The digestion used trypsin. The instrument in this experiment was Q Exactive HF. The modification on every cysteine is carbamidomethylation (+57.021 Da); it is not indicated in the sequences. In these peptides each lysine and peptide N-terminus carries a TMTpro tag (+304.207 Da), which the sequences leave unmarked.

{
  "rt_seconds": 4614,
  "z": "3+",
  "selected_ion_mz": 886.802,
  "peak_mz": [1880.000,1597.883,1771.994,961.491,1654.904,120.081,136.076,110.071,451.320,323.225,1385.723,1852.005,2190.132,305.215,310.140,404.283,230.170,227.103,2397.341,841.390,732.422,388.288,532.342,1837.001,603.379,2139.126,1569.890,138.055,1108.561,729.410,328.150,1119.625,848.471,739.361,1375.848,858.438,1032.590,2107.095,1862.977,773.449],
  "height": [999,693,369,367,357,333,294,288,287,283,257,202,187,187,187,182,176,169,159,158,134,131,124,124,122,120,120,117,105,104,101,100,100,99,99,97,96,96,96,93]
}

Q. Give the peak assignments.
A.
404.283,b1+
532.342,b2+
603.379,b3+
732.422,b4+
961.491,b6+
1108.561,b7+
1597.883,b9+
1654.904,b10+
2107.095,b14+
1862.977,b12-H2O+
2190.132,b15-H2O+
1569.890,a9+
310.140,internal PET-H2O
328.150,internal PET
120.081,F immonium
136.076,Y immonium
305.215,whole tag

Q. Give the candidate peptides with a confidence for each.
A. VQAENDFGKGPEPETVIGY
Estimated probability: 99%
Also possible: none in contention

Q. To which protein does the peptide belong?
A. Neurofascin (Nfasc, P97685), residues 801 to 819.